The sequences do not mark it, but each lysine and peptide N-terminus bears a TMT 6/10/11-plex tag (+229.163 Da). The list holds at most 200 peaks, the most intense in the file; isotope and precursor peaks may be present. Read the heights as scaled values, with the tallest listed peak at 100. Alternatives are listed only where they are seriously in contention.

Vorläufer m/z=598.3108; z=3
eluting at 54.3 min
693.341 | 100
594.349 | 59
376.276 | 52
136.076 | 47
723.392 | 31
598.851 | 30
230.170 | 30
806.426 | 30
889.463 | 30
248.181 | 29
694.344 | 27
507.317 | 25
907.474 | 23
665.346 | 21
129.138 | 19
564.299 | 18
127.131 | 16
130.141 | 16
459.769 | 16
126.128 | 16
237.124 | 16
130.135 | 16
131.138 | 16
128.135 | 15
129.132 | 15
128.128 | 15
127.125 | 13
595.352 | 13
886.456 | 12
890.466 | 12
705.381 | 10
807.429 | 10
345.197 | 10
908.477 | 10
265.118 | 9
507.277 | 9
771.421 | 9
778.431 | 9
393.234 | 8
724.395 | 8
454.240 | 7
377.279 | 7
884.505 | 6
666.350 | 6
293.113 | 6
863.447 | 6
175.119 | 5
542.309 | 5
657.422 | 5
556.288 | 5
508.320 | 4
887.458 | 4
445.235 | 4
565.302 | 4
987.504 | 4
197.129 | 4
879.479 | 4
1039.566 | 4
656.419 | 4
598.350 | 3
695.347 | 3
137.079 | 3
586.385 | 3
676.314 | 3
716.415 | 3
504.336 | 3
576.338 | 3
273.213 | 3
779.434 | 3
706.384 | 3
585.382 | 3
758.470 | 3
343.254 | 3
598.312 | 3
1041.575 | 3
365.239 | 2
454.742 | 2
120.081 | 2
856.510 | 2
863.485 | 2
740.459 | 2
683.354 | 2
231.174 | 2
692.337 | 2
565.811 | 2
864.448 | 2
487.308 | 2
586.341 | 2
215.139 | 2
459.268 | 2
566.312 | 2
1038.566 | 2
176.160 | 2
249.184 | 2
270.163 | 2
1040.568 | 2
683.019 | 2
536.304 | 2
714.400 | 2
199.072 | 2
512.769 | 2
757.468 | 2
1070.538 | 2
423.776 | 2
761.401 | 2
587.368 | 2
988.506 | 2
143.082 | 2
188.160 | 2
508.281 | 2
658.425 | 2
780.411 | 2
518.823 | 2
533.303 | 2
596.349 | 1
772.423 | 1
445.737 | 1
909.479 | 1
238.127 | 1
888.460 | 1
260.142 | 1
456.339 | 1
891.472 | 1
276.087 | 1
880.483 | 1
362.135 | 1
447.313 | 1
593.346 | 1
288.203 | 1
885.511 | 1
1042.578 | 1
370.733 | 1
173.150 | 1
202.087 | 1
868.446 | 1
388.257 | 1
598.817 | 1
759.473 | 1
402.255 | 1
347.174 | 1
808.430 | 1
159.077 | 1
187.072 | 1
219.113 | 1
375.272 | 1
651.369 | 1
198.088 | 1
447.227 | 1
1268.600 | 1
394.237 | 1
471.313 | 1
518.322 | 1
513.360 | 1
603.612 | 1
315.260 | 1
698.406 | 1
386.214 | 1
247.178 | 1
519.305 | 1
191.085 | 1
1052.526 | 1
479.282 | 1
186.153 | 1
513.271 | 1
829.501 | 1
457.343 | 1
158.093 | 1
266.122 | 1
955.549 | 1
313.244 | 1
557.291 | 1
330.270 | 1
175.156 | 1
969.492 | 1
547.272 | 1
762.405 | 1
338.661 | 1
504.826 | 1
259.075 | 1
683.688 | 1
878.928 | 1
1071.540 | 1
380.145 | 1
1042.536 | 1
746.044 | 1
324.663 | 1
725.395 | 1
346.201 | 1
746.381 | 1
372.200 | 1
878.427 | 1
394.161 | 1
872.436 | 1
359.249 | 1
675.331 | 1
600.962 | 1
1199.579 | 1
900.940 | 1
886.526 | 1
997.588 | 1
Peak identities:
376.276 y1 +K
507.317 y2 +M
594.349 y3 +S
723.392 y4 +E
886.456 y5 +Y
987.504 y6 +T
393.234 b1 +Y
507.277 b2 +N
564.299 b3 +G
693.341 b4 +E
806.426 b5 +I
907.474 b6 +T
1070.538 b7 +Y
1199.579 b8 +E
359.249 y1-NH3
576.338 y3-H2O
705.381 y4-H2O
868.446 y5-H2O
969.492 y6-H2O
692.337 y10-NH3++
547.272 b3-NH3
675.331 b4-H2O
676.314 b4-NH3
889.463 b6-H2O
1052.526 b7-H2O
1268.600 b9-H2O
365.239 a1
479.282 a2
536.304 a3
665.346 a4
778.431 a5
879.479 a6
1042.536 a7
598.312 parent+++
159.077 internal-GE-CO
187.072 internal-GE
197.129 internal-IT-H2O
215.139 internal-IT
237.124 internal-TY-CO
265.118 internal-TY
293.113 internal-YE
362.135 internal-YES-H2O
380.145 internal-YES
394.161 internal-TYE
136.076 immonium Y
230.170 intact tag
126.128 reporter ion
127.125 reporter ion
127.131 reporter ion
128.128 reporter ion
128.135 reporter ion
129.132 reporter ion
129.138 reporter ion
130.135 reporter ion
130.141 reporter ion
131.138 reporter ion
137.079 immonium Y M+1
231.174 intact tag M+1
238.127 internal-TY-CO M+1
266.122 internal-TY M+1
377.279 y1 M+1
394.237 b1 M+1
508.281 b2 M+1
508.320 y2 M+1
565.302 b3 M+1
595.352 y3 M+1
666.350 a4 M+1
694.344 b4 M+1
695.347 b4 M+2
706.384 y4-H2O M+1
724.395 y4 M+1
725.395 y4 M+2
779.434 a5 M+1
807.429 b5 M+1
808.430 b5 M+2
880.483 a6 M+1
887.458 y5 M+1
888.460 y5 M+2
890.466 b6-H2O M+1
891.472 b6-H2O M+2
908.477 b6 M+1
909.479 b6 M+2
988.506 y6 M+1
1071.540 b7 M+1
Shortlist:
- YNGEITYESMK (0.99)
Mods: only the fixed ones
Molecular formula: C74[13C]8H127N15[15N]2O25S
Bonds covered: 10 of 10
Protein: Cytochrome P450 6a9 (Cyp6a9, Q27594)
Residues: 345-355
Taxon: Drosophila melanogaster
Observed mass: 1791.911 Da

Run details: The sample was taken from Drosophila melanogaster. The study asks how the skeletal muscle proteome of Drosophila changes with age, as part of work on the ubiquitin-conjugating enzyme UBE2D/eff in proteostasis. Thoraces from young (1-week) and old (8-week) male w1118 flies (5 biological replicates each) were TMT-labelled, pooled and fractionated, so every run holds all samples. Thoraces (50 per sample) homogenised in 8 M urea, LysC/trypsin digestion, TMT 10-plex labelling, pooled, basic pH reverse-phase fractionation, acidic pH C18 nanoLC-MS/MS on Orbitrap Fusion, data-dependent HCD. Experimental condition: run type: fraction series; strain: w1118; material: thorax (skeletal muscle), male; mixed conditions: age 1 week and 8 weeks; fraction: 15. Proteolysis was carried out with trypsin. For these measurements the instrument was Orbitrap Fusion and fragmentation was done by HCD.